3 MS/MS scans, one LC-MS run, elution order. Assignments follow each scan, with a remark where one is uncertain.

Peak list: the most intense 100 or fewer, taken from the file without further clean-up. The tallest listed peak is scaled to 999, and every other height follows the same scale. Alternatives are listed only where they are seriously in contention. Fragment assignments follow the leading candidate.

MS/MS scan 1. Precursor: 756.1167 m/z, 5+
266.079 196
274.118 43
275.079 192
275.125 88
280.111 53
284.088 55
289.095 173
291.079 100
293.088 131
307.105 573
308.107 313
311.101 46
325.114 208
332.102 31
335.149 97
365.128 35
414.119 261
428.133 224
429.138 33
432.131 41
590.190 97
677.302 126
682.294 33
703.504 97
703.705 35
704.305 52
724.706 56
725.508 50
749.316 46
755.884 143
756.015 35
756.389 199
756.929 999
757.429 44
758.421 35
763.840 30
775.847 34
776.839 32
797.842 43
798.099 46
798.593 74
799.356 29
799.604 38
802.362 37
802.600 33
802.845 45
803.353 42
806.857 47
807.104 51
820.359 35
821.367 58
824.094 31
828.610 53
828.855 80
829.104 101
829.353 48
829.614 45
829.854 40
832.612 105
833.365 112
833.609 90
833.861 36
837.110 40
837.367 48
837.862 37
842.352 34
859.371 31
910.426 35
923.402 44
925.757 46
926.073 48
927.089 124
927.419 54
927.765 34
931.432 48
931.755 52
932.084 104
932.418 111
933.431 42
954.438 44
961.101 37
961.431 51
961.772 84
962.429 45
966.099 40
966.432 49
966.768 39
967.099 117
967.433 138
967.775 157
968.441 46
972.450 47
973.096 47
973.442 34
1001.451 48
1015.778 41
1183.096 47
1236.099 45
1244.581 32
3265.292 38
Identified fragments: no ion series assigned
Proposed sequence: none found

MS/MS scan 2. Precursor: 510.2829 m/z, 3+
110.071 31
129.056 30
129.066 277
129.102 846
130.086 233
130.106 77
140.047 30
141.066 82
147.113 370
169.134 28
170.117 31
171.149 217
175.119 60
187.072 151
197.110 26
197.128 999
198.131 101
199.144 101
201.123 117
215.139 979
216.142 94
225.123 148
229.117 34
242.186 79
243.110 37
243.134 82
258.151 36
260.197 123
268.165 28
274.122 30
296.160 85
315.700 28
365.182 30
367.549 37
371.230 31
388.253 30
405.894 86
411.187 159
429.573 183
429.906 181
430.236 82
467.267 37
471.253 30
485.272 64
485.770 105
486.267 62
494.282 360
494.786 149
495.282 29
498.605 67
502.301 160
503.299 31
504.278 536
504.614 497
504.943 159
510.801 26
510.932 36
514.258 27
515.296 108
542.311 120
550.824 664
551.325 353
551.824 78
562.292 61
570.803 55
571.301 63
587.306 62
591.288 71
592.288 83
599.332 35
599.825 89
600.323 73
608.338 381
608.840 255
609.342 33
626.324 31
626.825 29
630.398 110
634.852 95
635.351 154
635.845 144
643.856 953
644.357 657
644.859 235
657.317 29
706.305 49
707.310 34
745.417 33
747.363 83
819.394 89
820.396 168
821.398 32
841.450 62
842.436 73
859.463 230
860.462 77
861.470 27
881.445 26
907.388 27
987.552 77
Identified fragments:
y1	147.113
y2	260.197
y3	388.253
y5++	315.700
b2	243.110
b5	514.258
b10++	571.301
y1-H2O	129.102
y1-NH3	130.086
y2-H2O	242.186
y3-NH3	371.230
y11-H2O++	634.852
y11-NH3++	635.351
b8-H2O	881.445
b10-H2O++	562.292
b11-H2O++	626.324
a5	486.267
precursor-H2O+++	504.278
y1-H2O 13C	130.106
precursor-H2O+++ 13C	504.614
precursor-H2O+++ 13C2	504.943
b11-H2O++ 13C	626.825
Proposed sequence: QNSIAQEKLEQLK
P(correct): 50%

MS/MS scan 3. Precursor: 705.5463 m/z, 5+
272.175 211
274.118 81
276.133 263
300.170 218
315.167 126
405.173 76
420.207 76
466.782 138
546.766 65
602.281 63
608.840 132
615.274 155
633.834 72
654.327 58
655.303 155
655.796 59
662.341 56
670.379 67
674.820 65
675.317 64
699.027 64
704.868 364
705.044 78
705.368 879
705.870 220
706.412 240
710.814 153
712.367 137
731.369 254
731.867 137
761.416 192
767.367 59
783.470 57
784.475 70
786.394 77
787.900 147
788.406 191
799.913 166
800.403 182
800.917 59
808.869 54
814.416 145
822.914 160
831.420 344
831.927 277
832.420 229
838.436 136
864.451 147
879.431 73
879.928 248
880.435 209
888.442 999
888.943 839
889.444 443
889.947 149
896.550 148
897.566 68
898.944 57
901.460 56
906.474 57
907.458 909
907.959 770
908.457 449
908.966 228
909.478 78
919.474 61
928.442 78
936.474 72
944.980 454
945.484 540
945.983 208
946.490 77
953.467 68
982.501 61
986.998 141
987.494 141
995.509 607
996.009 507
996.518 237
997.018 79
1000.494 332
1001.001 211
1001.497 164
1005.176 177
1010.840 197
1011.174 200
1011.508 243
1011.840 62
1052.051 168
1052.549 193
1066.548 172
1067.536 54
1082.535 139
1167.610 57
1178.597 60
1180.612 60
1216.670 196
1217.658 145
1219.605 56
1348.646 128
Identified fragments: no ion series assigned
Proposed sequence: not identified

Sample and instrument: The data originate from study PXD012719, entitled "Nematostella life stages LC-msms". organism=Nematostella vectensis. Enzyme used for proteolysis: trypsin. Instrument: Q Exactive (fragmentation by HCD).